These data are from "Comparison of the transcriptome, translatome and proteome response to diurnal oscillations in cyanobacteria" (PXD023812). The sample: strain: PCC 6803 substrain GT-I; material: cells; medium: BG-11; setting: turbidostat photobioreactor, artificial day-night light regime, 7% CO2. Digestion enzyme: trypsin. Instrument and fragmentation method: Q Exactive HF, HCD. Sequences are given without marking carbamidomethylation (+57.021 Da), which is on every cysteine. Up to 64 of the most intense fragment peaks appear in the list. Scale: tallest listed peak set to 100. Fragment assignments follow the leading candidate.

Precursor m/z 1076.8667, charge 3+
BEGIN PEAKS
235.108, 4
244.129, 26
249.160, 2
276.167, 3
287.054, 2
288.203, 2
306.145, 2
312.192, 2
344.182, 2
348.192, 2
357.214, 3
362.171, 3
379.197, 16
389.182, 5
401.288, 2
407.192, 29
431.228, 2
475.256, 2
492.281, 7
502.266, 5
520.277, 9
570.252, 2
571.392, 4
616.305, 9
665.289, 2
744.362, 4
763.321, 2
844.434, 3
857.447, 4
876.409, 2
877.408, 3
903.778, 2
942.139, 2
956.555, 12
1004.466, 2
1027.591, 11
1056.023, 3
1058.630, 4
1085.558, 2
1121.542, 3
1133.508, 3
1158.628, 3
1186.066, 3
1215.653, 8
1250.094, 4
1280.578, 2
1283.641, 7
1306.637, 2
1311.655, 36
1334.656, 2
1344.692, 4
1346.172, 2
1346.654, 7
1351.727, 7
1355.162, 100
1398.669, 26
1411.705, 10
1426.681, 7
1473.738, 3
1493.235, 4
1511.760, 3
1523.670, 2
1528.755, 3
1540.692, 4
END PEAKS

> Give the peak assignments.
y2 +TR 276.17 | y5 +PNE 616.31 | y6 +Q 744.36 | y7 +L 857.45 | y9 +EV 1085.56 | y11 +PE 1311.66 | y12 +D 1426.68 | y18^2 1056.02 | y19^2 +M 1121.54 | y20^2 +E 1186.07 | y21^2 +Q 1250.09 | y22^2 +I 1306.64 | y23^2 +P 1355.16 | y24^2 +I 1411.71 | y25^2 +Y 1493.24 | y26^2 +A 1528.76 | b3 +TAA 244.13 | b4 +Y 407.19 | b5 +I 520.28 | b4-18 389.18 | b5-18 502.27 | a4 379.20 | a5 492.28 | internal AY 235.11 | internal AAY 306.15 | internal AYI 348.19

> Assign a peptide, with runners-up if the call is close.
TAAYIPIQEMSINRVDDPEEVLQPNETR - near certain

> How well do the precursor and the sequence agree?
Against the calculated m/z of 1076.8662, the error is +0.4 ppm.

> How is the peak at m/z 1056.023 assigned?
m/z 1056.023 is identified as y18^2, representing the last 18 residues (SINRVDDPEEVLQPNETR), charge 2+.